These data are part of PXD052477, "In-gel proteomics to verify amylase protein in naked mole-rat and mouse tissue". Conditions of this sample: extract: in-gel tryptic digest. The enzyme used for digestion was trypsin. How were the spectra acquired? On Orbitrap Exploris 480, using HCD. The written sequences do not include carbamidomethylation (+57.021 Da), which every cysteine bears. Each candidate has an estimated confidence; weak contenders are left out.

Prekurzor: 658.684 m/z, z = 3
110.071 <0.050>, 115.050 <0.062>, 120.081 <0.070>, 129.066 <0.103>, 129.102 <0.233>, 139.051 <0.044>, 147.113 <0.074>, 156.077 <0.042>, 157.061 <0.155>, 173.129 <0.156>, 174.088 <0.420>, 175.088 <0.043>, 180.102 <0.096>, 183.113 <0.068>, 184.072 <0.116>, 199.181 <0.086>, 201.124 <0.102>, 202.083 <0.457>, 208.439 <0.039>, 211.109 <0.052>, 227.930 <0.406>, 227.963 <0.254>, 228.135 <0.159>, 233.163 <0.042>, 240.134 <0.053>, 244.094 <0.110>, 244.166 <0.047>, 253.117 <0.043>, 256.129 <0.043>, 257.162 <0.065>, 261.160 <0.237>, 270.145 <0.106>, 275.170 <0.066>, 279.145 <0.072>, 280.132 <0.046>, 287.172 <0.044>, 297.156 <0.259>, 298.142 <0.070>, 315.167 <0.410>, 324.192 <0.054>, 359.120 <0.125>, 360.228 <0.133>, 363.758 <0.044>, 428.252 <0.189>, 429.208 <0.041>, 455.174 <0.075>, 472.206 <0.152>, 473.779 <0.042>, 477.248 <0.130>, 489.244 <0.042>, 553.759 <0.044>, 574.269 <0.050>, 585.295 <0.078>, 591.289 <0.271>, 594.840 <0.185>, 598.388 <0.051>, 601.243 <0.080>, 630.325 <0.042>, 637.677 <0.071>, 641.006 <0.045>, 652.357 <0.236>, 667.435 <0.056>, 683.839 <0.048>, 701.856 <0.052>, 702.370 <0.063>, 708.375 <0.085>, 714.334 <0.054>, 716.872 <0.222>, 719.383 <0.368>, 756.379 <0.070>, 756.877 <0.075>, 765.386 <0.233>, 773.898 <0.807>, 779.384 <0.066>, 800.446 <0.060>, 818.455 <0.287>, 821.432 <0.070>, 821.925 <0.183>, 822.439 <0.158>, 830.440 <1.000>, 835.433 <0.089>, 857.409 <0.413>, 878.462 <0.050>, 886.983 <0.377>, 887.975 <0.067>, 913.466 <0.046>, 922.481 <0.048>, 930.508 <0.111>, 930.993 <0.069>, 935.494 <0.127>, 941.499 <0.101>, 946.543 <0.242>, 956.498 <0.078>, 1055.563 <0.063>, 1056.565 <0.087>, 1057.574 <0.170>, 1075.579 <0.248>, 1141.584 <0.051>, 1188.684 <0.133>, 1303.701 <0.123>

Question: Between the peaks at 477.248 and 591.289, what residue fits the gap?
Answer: The gap equals 114.041 and corresponds to asparagine (N), which has a residue mass of 114.043.

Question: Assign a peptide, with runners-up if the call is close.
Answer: NSLLNEDLEKVKNW(ox)QK
Estimated confidence: probable, 90%

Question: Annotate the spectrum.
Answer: 830.440 y13^2+ | 773.898 y12^2+ | 202.083 b2 | 174.088 a2 | 315.167 b3 | 886.983 y14^2+ | 719.383 y5 | 818.455 y6 | 591.289 y4 | 297.156 b3-H2O | 1075.579 y8 | 946.543 y7 | 652.357 y10^2+ | 765.386 y12-NH3^2+ | 129.102 y1-H2O | 716.872 y11^2+ | 428.252 b4 | 594.840 y9^2+ | 821.925 y13-NH3^2+ | 1057.574 y8-H2O | 228.135 internal-LN | 173.129 internal-SL-CO | 472.206 internal-LNED | 1188.684 y9 | 477.248 y3 | 359.120 internal-NED | 1303.701 y10 | 184.072 b2-H2O | 930.508 y15^2+ | 244.094 internal-NE | 201.124 internal-SL | 147.113 y1 | 298.142 b3-NH3 | 821.432 y13-H2O^2+ | 183.113 internal-SL-H2O | 275.170 y2 | 257.162 y2-H2O | 878.462 y14-NH3^2+ | 574.269 y4-NH3 | 287.172 a3 | 473.779 y7^2+

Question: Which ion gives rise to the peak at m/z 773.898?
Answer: The ion observed at m/z 773.898 is y12^2+. It represents the last 12 residues (NEDLEKVKNWQK), charge 2+.

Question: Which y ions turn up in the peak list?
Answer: y1, y2, y3, y4, y5, y6, y7, y8, y9, y10, y11, y12, y13, y14 and y15.

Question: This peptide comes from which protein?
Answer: Protein kinase C and casein kinase substrate in neurons protein 1 (Pacsin1, Q61644, Mus musculus), residues 100 to 115.